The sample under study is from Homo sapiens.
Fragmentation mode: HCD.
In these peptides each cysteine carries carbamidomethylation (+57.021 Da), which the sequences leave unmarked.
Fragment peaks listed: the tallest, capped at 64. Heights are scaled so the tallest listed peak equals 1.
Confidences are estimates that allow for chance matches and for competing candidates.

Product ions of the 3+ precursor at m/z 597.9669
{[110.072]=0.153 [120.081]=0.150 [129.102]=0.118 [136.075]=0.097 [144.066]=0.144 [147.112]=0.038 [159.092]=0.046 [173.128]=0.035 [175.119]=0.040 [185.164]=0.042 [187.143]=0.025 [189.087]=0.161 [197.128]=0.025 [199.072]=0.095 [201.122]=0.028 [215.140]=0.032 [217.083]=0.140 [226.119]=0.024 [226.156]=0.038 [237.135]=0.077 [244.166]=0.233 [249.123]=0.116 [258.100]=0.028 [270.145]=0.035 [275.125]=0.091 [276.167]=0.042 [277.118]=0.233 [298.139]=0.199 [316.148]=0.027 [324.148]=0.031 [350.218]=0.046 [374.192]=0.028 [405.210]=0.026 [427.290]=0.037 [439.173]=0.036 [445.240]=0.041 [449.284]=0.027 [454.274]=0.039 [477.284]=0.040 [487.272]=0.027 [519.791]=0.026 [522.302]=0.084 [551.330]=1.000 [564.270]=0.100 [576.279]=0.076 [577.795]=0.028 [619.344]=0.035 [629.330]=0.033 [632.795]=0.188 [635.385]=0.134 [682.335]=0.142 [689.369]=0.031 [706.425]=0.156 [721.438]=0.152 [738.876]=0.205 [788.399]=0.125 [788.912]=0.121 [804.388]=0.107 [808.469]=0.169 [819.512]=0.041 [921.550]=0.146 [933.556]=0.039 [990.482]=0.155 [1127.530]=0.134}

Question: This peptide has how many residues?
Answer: 15 residues.

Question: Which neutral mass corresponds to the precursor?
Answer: 1790.879 Da [(m/z − 1.00728) × 3].

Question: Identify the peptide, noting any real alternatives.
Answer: DTVIVHHWDIMSNPK (0.99)

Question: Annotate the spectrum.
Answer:
| m/z | ion |
|---|---|
| 110.072 | H immonium |
| 129.102 | y1-H2O |
| 147.112 | y1 |
| 159.092 | W immonium |
| 189.087 | a2 |
| 199.072 | b2-H2O |
| 217.083 | b2 |
| 226.156 | y2-H2O |
| 244.166 | y2 |
| 298.139 | b3-H2O |
| 316.148 | b3 |
| 350.218 | internal IVH |
| 374.192 | internal VHH |
| 439.173 | internal HWD |
| 445.240 | y4 |
| 449.284 | internal VIVH |
| 564.270 | y9^2 |
| 576.279 | y5 |
| 632.795 | y10^2 |
| 682.335 | y11^2 |
| 689.369 | y6 |
| 738.876 | y12^2 |
| 788.399 | y13^2 |
| 804.388 | y7 |
| 990.482 | y8 |
| 1127.530 | y9 |

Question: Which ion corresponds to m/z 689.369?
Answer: At m/z 689.369 the ion is y6, which denotes the last 6 residues (IMSNPK), charge 1+.

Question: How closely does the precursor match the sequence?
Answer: The theoretical value, m/z 597.9664, yields a relative error of +0.8 ppm.

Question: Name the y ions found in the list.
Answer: y1, y2, y4, y5, y6, y7, y8, y9, y10, y11, y12 and y13.